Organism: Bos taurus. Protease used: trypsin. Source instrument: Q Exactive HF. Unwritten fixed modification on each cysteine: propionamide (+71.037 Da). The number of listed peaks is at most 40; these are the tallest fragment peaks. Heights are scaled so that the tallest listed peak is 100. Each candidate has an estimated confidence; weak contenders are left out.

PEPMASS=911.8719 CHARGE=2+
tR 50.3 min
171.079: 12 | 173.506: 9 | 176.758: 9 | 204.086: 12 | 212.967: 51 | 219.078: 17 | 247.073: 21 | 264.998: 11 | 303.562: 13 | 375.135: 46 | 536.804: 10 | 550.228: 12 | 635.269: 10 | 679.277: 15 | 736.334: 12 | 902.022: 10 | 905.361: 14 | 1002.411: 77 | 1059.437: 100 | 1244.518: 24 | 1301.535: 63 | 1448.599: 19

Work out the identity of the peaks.
219.08 = a2, 247.07 = b2, 375.14 = b3, 550.23 = y4, 679.28 = y5, 905.36 = y7, 1002.41 = y8, 1059.44 = y9, 1244.52 = y11, 1301.54 = y12, 1448.60 = y13

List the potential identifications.
DMQFGGQGPPEEMEDR
Est. probability: 0.99

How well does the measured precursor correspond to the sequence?
Computed m/z 911.8722, giving -0.3 ppm error.

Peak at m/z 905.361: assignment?
The ion y7 gives the peak at m/z 905.361; it corresponds to the last 7 residues (PEEMEDR), charge 1+.